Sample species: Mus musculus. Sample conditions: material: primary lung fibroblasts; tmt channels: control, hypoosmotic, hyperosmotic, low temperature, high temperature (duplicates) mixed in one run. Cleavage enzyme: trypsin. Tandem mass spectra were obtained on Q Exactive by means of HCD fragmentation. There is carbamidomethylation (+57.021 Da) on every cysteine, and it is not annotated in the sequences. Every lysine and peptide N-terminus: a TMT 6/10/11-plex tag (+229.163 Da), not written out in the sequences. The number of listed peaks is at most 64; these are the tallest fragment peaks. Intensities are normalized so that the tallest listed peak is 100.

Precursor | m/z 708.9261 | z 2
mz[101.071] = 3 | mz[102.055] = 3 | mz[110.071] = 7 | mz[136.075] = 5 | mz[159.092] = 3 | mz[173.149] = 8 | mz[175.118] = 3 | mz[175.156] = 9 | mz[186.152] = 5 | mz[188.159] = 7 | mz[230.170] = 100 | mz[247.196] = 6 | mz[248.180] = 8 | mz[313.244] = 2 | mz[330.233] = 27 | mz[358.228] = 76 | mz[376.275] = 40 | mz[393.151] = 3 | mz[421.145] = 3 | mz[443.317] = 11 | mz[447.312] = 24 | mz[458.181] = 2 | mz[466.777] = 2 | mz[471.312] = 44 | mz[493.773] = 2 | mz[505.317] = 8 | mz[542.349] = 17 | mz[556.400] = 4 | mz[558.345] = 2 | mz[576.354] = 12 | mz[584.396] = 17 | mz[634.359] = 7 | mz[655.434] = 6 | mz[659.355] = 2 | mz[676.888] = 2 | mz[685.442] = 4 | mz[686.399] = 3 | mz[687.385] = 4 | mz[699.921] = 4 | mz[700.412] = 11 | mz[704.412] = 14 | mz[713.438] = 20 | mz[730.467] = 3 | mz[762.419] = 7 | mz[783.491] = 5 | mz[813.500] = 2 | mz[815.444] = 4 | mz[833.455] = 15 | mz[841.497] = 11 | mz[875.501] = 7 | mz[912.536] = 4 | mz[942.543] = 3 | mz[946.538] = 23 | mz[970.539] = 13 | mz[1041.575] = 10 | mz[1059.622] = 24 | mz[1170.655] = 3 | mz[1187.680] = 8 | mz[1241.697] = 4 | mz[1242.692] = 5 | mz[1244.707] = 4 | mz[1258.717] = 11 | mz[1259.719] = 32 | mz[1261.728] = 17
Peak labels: 376.275 y1, 505.317 y2, 634.359 y3, 762.419 y4, 875.501 y5, 946.538 y6, 1059.622 y7, 358.228 b1, 471.312 b2, 542.349 b3, 655.434 b4, 783.491 b5, 912.536 b6, 1041.575 b7, 330.233 a1, 443.317 a2, 699.921 precursor-18^2, 700.412 precursor-17^2, 101.071 imm. Q, 102.055 imm. E, 230.170 cleaved tag
ID: QLALQEEK
Posterior probability: 99%
Modified residues: only the fixed ones | Elemental formula: C57[13C]8H111N13[15N]2O19 | Precursor error: -0.9 ppm | Explained intensity: 58% | Backbone bonds with an ion: 7 of 7 | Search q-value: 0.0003 | Neutral mass: 1415.838 Da | Stretches of unproven order: none